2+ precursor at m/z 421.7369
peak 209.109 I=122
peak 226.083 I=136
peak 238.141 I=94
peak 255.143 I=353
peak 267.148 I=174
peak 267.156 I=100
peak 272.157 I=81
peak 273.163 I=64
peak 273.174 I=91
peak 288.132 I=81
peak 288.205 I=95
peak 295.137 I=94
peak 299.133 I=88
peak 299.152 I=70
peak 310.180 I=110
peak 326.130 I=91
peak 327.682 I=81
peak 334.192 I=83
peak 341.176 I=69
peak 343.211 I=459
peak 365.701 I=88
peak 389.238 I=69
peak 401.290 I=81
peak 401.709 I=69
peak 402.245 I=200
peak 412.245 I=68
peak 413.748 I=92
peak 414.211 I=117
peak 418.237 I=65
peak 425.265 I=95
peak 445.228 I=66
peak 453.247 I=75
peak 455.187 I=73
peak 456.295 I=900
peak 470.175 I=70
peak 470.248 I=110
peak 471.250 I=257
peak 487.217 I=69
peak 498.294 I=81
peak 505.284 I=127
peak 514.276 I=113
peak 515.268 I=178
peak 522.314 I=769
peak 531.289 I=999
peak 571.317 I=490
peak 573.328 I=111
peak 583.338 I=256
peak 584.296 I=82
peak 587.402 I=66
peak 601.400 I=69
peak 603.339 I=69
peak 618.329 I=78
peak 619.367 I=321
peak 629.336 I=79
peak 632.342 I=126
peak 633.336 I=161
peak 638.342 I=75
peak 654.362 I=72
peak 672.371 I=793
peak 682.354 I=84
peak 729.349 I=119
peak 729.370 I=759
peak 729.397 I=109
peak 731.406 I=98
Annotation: 343.211 is y3+ +APR; 456.295 is y4+ +L; 672.371 is y6+ +TD; 571.317 is b6+; 255.143 is y2-NH3+; 654.362 is y6-H2O+; 327.682 is y6-H2O++
Leading candidate: GLTDLAPR
Confidence in the match: fairly high
Monoisotopic mass: 841.4658 Da
Error: -7.7 ppm
Explained intensity: 28%
Cleavages seen: 4 of 7
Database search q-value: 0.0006
Taxon: Caulobacter vibrioides
Neutral mass: 841.459 Da
Order taken from the database: G1-L2, T3-D4, P7-R8

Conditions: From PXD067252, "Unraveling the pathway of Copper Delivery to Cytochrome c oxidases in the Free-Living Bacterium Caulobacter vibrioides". Biological source: Caulobacter vibrioides NA1000. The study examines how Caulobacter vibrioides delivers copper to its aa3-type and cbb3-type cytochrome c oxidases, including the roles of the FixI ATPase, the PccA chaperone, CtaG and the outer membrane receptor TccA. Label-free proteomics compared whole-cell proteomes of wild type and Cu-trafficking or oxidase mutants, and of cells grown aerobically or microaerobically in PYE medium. Sample conditions: strain: NA1000; material: whole cells. Cleaved with trypsin. Instrument | timsTOF Pro.